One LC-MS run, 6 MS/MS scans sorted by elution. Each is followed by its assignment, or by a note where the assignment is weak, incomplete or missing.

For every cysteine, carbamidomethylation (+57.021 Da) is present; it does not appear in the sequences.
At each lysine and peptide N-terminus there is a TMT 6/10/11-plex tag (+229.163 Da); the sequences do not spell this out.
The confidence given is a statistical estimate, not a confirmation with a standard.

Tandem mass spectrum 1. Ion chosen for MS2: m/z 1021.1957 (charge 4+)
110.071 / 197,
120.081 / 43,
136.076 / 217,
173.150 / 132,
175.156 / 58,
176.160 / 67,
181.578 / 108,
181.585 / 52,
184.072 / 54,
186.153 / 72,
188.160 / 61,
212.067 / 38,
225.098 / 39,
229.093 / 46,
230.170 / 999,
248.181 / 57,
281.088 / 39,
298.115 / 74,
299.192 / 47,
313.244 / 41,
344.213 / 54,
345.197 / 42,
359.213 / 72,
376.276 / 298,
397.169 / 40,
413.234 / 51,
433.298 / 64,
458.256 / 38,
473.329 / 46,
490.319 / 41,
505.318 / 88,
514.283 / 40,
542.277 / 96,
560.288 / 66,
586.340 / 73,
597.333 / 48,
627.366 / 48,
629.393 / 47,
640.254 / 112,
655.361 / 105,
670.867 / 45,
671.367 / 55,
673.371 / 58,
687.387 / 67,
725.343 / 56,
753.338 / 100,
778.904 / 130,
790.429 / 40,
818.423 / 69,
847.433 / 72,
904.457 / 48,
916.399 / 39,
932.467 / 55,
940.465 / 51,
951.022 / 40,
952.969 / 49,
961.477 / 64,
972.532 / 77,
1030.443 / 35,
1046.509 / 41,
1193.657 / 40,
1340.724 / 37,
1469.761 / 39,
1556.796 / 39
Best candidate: S[Phospho]NELYNNS[Phospho]LNNS[Phospho]NNINNHSEFYNNGVNRK, probability 0.99
Matched peaks:
110.071 / 197 = immonium H,
120.081 / 43 = immonium F,
136.076 / 217 = immonium Y,
173.150 / 132 = ?,
175.156 / 58 = ?,
176.160 / 67 = ?,
181.578 / 108 = ?,
181.585 / 52 = ?,
184.072 / 54 = ?,
186.153 / 72 = ?,
188.160 / 61 = ?,
212.067 / 38 = ?,
225.098 / 39 = int HS,
229.093 / 46 = int NN,
230.170 / 999 = tag ion,
248.181 / 57 = ?,
281.088 / 39 = int S[Phospho]L,
298.115 / 74 = ?,
299.192 / 47 = ?,
313.244 / 41 = ?,
344.213 / 54 = ?,
345.197 / 42 = ?,
359.213 / 72 = ?,
376.276 / 298 = y1+,
397.169 / 40 = b1+,
413.234 / 51 = b2-H3PO4+,
433.298 / 64 = ?,
458.256 / 38 = ?,
473.329 / 46 = ?,
490.319 / 41 = ?,
505.318 / 88 = ?,
514.283 / 40 = ?,
542.277 / 96 = b3-H3PO4+,
560.288 / 66 = ?,
586.340 / 73 = ?,
597.333 / 48 = y8++,
627.366 / 48 = ?,
629.393 / 47 = y3-NH3+,
640.254 / 112 = b3+,
655.361 / 105 = b4-H3PO4+,
670.867 / 45 = y9++,
671.367 / 55 = y9++ isotope,
673.371 / 58 = ?,
687.387 / 67 = ?,
725.343 / 56 = a4+,
753.338 / 100 = b4+,
778.904 / 130 = y11++,
790.429 / 40 = ?,
818.423 / 69 = b5-H3PO4+,
847.433 / 72 = y12++,
904.457 / 48 = y13++,
916.399 / 39 = b5+,
932.467 / 55 = b6-H3PO4+,
940.465 / 51 = ?,
951.022 / 40 = ?,
952.969 / 49 = y14-NH3++,
961.477 / 64 = y14++,
972.532 / 77 = ?,
1030.443 / 35 = b6+,
1046.509 / 41 = b7-H3PO4+,
1193.657 / 40 = y8+,
1340.724 / 37 = y9+,
1469.761 / 39 = y10+,
1556.796 / 39 = y11+

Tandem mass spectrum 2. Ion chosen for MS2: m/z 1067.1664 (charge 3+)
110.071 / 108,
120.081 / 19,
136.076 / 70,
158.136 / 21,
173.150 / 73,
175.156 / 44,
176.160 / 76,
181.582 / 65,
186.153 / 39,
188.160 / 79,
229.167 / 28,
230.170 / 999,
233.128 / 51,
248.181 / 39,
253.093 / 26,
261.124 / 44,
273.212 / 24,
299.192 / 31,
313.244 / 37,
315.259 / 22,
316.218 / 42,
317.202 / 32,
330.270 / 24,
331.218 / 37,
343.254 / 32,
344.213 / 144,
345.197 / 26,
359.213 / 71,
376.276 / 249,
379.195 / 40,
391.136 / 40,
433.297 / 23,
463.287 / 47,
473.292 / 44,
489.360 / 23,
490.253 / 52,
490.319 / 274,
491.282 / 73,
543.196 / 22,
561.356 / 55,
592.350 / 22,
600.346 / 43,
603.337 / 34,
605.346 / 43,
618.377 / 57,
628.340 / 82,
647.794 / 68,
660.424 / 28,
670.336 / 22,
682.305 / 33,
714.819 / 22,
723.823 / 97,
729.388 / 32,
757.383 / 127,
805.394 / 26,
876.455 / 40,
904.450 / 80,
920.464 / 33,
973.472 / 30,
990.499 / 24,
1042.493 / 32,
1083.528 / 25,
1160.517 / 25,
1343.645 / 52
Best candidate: EMLSDS[Phospho]LNNSN[Deamidated]NIAS[Phospho]KEDGQGK, probability 0.20; EMLSDS[Phospho]LNN[Deamidated]SNNIAS[Phospho]KEDGQGK, probability 0.20; EMLSDS[Phospho]LNNSNN[Deamidated]IAS[Phospho]KEDGQGK, probability 0.20; EMLSDS[Phospho]LN[Deamidated]NSNNIAS[Phospho]KEDGQGK, probability 0.15
Matched peaks, assuming the first:
110.071 / 108 = ?,
120.081 / 19 = ?,
136.076 / 70 = ?,
158.136 / 21 = ?,
173.150 / 73 = ?,
175.156 / 44 = ?,
176.160 / 76 = ?,
181.582 / 65 = ?,
186.153 / 39 = ?,
188.160 / 79 = ?,
229.167 / 28 = ?,
230.170 / 999 = tag ion,
233.128 / 51 = ?,
248.181 / 39 = ?,
253.093 / 26 = ?,
261.124 / 44 = ?,
273.212 / 24 = ?,
299.192 / 31 = ?,
313.244 / 37 = ?,
315.259 / 22 = ?,
316.218 / 42 = ?,
317.202 / 32 = ?,
330.270 / 24 = ?,
331.218 / 37 = a1+,
343.254 / 32 = ?,
344.213 / 144 = ?,
345.197 / 26 = ?,
359.213 / 71 = b1+,
376.276 / 249 = y1+,
379.195 / 40 = ?,
391.136 / 40 = ?,
433.297 / 23 = y2+,
463.287 / 47 = ?,
473.292 / 44 = ?,
489.360 / 23 = ?,
490.253 / 52 = b2+,
490.319 / 274 = ?,
491.282 / 73 = ?,
543.196 / 22 = ?,
561.356 / 55 = y3+,
592.350 / 22 = ?,
600.346 / 43 = ?,
603.337 / 34 = b3+,
605.346 / 43 = ?,
618.377 / 57 = y4+,
628.340 / 82 = ?,
647.794 / 68 = ?,
660.424 / 28 = ?,
670.336 / 22 = ?,
682.305 / 33 = ?,
714.819 / 22 = ?,
723.823 / 97 = ?,
729.388 / 32 = ?,
757.383 / 127 = ?,
805.394 / 26 = b5+,
876.455 / 40 = ?,
904.450 / 80 = ?,
920.464 / 33 = ?,
973.472 / 30 = ?,
990.499 / 24 = ?,
1042.493 / 32 = ?,
1083.528 / 25 = ?,
1160.517 / 25 = b16-H2O++,
1343.645 / 52 = ?

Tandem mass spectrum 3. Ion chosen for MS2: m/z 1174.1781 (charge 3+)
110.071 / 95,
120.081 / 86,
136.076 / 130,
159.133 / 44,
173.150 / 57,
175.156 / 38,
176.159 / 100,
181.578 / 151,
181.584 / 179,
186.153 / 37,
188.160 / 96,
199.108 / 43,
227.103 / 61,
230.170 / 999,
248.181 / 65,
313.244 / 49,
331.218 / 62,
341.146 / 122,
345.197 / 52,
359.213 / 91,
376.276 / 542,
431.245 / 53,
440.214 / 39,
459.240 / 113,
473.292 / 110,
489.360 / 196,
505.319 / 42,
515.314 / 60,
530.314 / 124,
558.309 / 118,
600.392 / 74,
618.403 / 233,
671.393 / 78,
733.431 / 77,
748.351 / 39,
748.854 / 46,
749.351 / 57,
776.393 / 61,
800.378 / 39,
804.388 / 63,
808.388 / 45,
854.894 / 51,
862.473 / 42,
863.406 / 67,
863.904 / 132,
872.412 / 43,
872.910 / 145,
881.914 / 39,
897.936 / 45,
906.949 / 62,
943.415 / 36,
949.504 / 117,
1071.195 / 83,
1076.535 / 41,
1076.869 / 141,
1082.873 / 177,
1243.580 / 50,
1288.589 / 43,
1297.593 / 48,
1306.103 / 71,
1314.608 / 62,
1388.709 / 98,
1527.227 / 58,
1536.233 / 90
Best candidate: ERCES[Phospho]S[Phospho]FYRS[Phospho]FTLPENVSEDEIK, probability 0.15; ERCES[Phospho]SFYRS[Phospho]FT[Phospho]LPENVSEDEIK, probability 0.10; ERCES[Phospho]SFY[Phospho]RS[Phospho]FTLPENVSEDEIK, probability 0.10; ERCES[Phospho]S[Phospho]FYRSFT[Phospho]LPENVSEDEIK, probability 0.10
The site of the modification is ambiguous.
Matched peaks, assuming the first:
110.071 / 95 = ?,
120.081 / 86 = immonium F,
136.076 / 130 = immonium Y,
159.133 / 44 = ?,
173.150 / 57 = ?,
175.156 / 38 = ?,
176.159 / 100 = ?,
181.578 / 151 = ?,
181.584 / 179 = ?,
186.153 / 37 = ?,
188.160 / 96 = ?,
199.108 / 43 = ?,
227.103 / 61 = ?,
230.170 / 999 = tag ion,
248.181 / 65 = ?,
313.244 / 49 = ?,
331.218 / 62 = a1+,
341.146 / 122 = int PEN,
345.197 / 52 = ?,
359.213 / 91 = b1+,
376.276 / 542 = y1+,
431.245 / 53 = ?,
440.214 / 39 = int PENV,
459.240 / 113 = ?,
473.292 / 110 = ?,
489.360 / 196 = y2+,
505.319 / 42 = ?,
515.314 / 60 = b2+,
530.314 / 124 = ?,
558.309 / 118 = ?,
600.392 / 74 = y3-H2O+,
618.403 / 233 = y3+,
671.393 / 78 = ?,
733.431 / 77 = y4+,
748.351 / 39 = ?,
748.854 / 46 = ?,
749.351 / 57 = ?,
776.393 / 61 = a4+,
800.378 / 39 = ?,
804.388 / 63 = b4+,
808.388 / 45 = ?,
854.894 / 51 = ?,
862.473 / 42 = y5+,
863.406 / 67 = ?,
863.904 / 132 = ?,
872.412 / 43 = ?,
872.910 / 145 = ?,
881.914 / 39 = ?,
897.936 / 45 = ?,
906.949 / 62 = ?,
943.415 / 36 = ?,
949.504 / 117 = y6+,
1071.195 / 83 = ?,
1076.535 / 41 = ?,
1076.869 / 141 = ?,
1082.873 / 177 = ?,
1243.580 / 50 = ?,
1288.589 / 43 = ?,
1297.593 / 48 = ?,
1306.103 / 71 = ?,
1314.608 / 62 = ?,
1388.709 / 98 = y10+,
1527.227 / 58 = ?,
1536.233 / 90 = ?

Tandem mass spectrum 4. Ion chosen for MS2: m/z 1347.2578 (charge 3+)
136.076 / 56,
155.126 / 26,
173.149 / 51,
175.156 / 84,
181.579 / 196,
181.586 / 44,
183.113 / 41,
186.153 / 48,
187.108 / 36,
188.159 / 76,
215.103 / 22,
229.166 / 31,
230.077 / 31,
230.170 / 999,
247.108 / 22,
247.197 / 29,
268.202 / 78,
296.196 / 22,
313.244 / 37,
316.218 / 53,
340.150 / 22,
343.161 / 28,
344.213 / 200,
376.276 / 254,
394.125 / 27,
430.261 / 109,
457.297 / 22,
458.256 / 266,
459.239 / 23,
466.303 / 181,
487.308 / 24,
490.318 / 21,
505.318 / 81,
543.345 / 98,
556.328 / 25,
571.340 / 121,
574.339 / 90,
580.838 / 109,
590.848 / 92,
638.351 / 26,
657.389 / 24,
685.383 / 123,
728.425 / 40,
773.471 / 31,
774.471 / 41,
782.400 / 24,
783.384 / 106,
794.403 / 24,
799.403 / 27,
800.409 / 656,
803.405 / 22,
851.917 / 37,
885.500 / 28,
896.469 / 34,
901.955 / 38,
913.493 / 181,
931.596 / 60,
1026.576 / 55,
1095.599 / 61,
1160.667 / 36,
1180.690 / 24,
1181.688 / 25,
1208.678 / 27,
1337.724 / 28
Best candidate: NNLNDLLS[Phospho]LEY[Phospho]DDVDVDSNEDNDKS[Phospho]EK, probability 0.65; NNLNDLLS[Phospho]LEYDDVDVDS[Phospho]NEDNDKS[Phospho]EK, probability 0.35
The site of the modification is ambiguous.
Matched peaks, assuming the first:
136.076 / 56 = immonium Y,
155.126 / 26 = ?,
173.149 / 51 = ?,
175.156 / 84 = ?,
181.579 / 196 = ?,
181.586 / 44 = ?,
183.113 / 41 = ?,
186.153 / 48 = ?,
187.108 / 36 = int DV-CO,
188.159 / 76 = ?,
215.103 / 22 = int DV,
229.166 / 31 = ?,
230.077 / 31 = int ND,
230.170 / 999 = tag ion,
247.108 / 22 = ?,
247.197 / 29 = ?,
268.202 / 78 = ?,
296.196 / 22 = ?,
313.244 / 37 = ?,
316.218 / 53 = a1+,
340.150 / 22 = ?,
343.161 / 28 = int LND,
344.213 / 200 = b1+,
376.276 / 254 = y1+,
394.125 / 27 = ?,
430.261 / 109 = a2+,
457.297 / 22 = ?,
458.256 / 266 = b2+,
459.239 / 23 = ?,
466.303 / 181 = y4-H3PO4++,
487.308 / 24 = y2-H2O+,
490.318 / 21 = ?,
505.318 / 81 = y2+,
543.345 / 98 = a3+,
556.328 / 25 = ?,
571.340 / 121 = b3+,
574.339 / 90 = y3-H3PO4+,
580.838 / 109 = y6-H3PO4++,
590.848 / 92 = ?,
638.351 / 26 = y7-H3PO4++,
657.389 / 24 = a4+,
685.383 / 123 = b4+,
728.425 / 40 = ?,
773.471 / 31 = ?,
774.471 / 41 = ?,
782.400 / 24 = b5-H2O+,
783.384 / 106 = b5-NH3+,
794.403 / 24 = ?,
799.403 / 27 = ?,
800.409 / 656 = b5+,
803.405 / 22 = y10-H3PO4++,
851.917 / 37 = ?,
885.500 / 28 = a6+,
896.469 / 34 = b6-NH3+,
901.955 / 38 = ?,
913.493 / 181 = b6+,
931.596 / 60 = y4-H3PO4+,
1026.576 / 55 = b7+,
1095.599 / 61 = b8-H3PO4+,
1160.667 / 36 = y6-H3PO4+,
1180.690 / 24 = ?,
1181.688 / 25 = ?,
1208.678 / 27 = b9-H3PO4+,
1337.724 / 28 = b10-H3PO4+

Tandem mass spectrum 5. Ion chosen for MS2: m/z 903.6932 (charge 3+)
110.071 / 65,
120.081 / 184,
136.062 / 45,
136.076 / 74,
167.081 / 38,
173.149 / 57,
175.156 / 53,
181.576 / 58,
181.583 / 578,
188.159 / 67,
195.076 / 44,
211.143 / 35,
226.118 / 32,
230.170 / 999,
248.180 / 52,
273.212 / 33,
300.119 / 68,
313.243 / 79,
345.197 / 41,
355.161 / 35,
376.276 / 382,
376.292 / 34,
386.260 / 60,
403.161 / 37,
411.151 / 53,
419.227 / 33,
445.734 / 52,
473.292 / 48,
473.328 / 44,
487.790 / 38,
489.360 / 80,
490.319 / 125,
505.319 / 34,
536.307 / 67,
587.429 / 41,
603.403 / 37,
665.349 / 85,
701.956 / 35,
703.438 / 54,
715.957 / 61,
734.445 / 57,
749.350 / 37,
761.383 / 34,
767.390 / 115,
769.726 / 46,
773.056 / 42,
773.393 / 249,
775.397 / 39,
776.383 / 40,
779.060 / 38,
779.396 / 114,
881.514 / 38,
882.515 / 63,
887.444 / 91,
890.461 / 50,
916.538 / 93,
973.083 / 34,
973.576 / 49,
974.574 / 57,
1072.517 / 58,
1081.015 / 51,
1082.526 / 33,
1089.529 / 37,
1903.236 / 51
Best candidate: GCES[Phospho]S[Phospho]SS[Phospho]RNNS[Phospho]LFMNLK, probability 0.25; GCES[Phospho]SS[Phospho]S[Phospho]RNNS[Phospho]LFMNLK, probability 0.15; GCES[Phospho]S[Phospho]S[Phospho]SRNNS[Phospho]LFMNLK, probability 0.15; GCESS[Phospho]S[Phospho]S[Phospho]RNNS[Phospho]LFMNLK, probability 0.10
The site of the modification is ambiguous.
Matched peaks, assuming the first:
110.071 / 65 = ?,
120.081 / 184 = immonium F,
136.062 / 45 = ?,
136.076 / 74 = ?,
167.081 / 38 = ?,
173.149 / 57 = ?,
175.156 / 53 = ?,
181.576 / 58 = ?,
181.583 / 578 = ?,
188.159 / 67 = ?,
195.076 / 44 = ?,
211.143 / 35 = ?,
226.118 / 32 = ?,
230.170 / 999 = tag ion,
248.180 / 52 = ?,
273.212 / 33 = ?,
300.119 / 68 = ?,
313.243 / 79 = ?,
345.197 / 41 = ?,
355.161 / 35 = ?,
376.276 / 382 = y1+,
376.292 / 34 = ?,
386.260 / 60 = ?,
403.161 / 37 = ?,
411.151 / 53 = ?,
419.227 / 33 = a2+,
445.734 / 52 = ?,
473.292 / 48 = ?,
473.328 / 44 = ?,
487.790 / 38 = ?,
489.360 / 80 = y2+,
490.319 / 125 = ?,
505.319 / 34 = ?,
536.307 / 67 = ?,
587.429 / 41 = ?,
603.403 / 37 = y3+,
665.349 / 85 = ?,
701.956 / 35 = ?,
703.438 / 54 = ?,
715.957 / 61 = ?,
734.445 / 57 = y4+,
749.350 / 37 = ?,
761.383 / 34 = ?,
767.390 / 115 = ?,
769.726 / 46 = ?,
773.056 / 42 = ?,
773.393 / 249 = y10++,
775.397 / 39 = ?,
776.383 / 40 = ?,
779.060 / 38 = ?,
779.396 / 114 = ?,
881.514 / 38 = y5+,
882.515 / 63 = ?,
887.444 / 91 = ?,
890.461 / 50 = ?,
916.538 / 93 = ?,
973.083 / 34 = ?,
973.576 / 49 = ?,
974.574 / 57 = ?,
1072.517 / 58 = ?,
1081.015 / 51 = ?,
1082.526 / 33 = ?,
1089.529 / 37 = ?,
1903.236 / 51 = ?

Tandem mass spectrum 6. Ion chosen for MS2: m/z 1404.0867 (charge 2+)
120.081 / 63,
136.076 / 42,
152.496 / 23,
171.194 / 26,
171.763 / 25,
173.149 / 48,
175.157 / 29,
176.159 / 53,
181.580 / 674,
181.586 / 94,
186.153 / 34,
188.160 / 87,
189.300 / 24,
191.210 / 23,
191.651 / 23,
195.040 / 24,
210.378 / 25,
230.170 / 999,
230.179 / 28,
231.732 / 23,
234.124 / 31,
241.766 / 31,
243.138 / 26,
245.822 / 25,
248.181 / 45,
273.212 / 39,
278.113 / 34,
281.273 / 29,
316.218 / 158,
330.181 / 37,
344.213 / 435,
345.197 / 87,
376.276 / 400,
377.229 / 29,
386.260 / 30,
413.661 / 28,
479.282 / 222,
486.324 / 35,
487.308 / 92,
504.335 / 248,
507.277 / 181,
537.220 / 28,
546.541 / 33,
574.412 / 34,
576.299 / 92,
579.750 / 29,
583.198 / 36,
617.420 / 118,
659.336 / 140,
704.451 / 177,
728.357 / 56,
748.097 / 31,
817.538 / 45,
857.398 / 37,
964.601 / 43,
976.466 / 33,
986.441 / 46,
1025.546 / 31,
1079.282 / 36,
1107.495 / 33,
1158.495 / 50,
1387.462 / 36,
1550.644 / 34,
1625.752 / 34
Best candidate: NYS[Phospho]T[Phospho]S[Phospho]EEGDNYNFLSIQK, probability 0.45; NYS[Phospho]TS[Phospho]EEGDNY[Phospho]NFLSIQK, probability 0.25; NYS[Phospho]T[Phospho]SEEGDNY[Phospho]NFLSIQK, probability 0.15
The site of the modification is ambiguous.
Matched peaks, assuming the first:
120.081 / 63 = immonium F,
136.076 / 42 = immonium Y,
152.496 / 23 = ?,
171.194 / 26 = ?,
171.763 / 25 = ?,
173.149 / 48 = ?,
175.157 / 29 = ?,
176.159 / 53 = ?,
181.580 / 674 = ?,
181.586 / 94 = ?,
186.153 / 34 = ?,
188.160 / 87 = ?,
189.300 / 24 = ?,
191.210 / 23 = ?,
191.651 / 23 = ?,
195.040 / 24 = ?,
210.378 / 25 = ?,
230.170 / 999 = tag ion,
230.179 / 28 = ?,
231.732 / 23 = ?,
234.124 / 31 = ?,
241.766 / 31 = ?,
243.138 / 26 = ?,
245.822 / 25 = ?,
248.181 / 45 = ?,
273.212 / 39 = ?,
278.113 / 34 = ?,
281.273 / 29 = ?,
316.218 / 158 = a1+,
330.181 / 37 = ?,
344.213 / 435 = b1+,
345.197 / 87 = ?,
376.276 / 400 = y1+,
377.229 / 29 = ?,
386.260 / 30 = ?,
413.661 / 28 = ?,
479.282 / 222 = a2+,
486.324 / 35 = y2-H2O+,
487.308 / 92 = y2-NH3+,
504.335 / 248 = y2+,
507.277 / 181 = b2+,
537.220 / 28 = ?,
546.541 / 33 = ?,
574.412 / 34 = ?,
576.299 / 92 = b3-H3PO4+,
579.750 / 29 = ?,
583.198 / 36 = ?,
617.420 / 118 = y3+,
659.336 / 140 = ?,
704.451 / 177 = y4+,
728.357 / 56 = ?,
748.097 / 31 = ?,
817.538 / 45 = y5+,
857.398 / 37 = ?,
964.601 / 43 = y6+,
976.466 / 33 = ?,
986.441 / 46 = ?,
1025.546 / 31 = ?,
1079.282 / 36 = ?,
1107.495 / 33 = ?,
1158.495 / 50 = ?,
1387.462 / 36 = ?,
1550.644 / 34 = ?,
1625.752 / 34 = ?

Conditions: Sample from Plasmodium falciparum 3D7. Sample details: strain: 3D7 DiCre PP7-HA:loxP; material: schizonts (saponin-lysed parasite pellet); medium: RPMI 1640 with Albumax II in human erythrocytes; extract: SMOAC phosphopeptide enrichment, basic reversed-phase fractionation; tmt channels: vehicle (DMSO) vs rapamycin-induced PP7 disruption, 5 each; fraction: fraction 4. Proteolysis: trypsin. Acquired on Orbitrap Eclipse with HCD.